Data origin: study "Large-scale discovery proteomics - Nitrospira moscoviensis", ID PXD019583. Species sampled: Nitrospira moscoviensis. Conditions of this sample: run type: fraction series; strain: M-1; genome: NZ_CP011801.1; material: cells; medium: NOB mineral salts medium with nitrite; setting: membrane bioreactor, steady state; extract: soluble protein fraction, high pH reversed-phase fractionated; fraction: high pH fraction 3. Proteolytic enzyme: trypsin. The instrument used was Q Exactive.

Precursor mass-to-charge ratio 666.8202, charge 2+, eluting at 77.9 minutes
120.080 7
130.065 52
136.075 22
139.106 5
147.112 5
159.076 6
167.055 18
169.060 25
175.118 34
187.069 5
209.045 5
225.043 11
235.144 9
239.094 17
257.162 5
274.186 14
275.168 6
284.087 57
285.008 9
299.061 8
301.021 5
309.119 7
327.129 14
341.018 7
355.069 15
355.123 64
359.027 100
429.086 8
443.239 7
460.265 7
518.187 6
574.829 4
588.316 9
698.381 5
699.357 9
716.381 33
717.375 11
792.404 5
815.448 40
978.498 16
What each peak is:
| m/z | ion |
|---|---|
| 136.075 | imm(Y) |
| 159.076 | internal-DA-CO |
| 169.060 | b2 |
| 175.118 | y1 |
| 187.069 | internal-DA |
| 257.162 | y2-NH3 |
| 274.186 | y2 |
| 284.087 | b3 |
| 327.129 | a4 |
| 355.123 | b4 |
| 443.239 | y3-NH3 |
| 460.265 | y3 |
| 518.187 | b5 |
| 699.357 | y5-NH3 |
| 716.381 | y5 |
| 815.448 | y6 |
Leading candidate: AN(-nh3)DAYVQQWVR
P(correct): 75%
Measured neutral mass: 1331.626 Da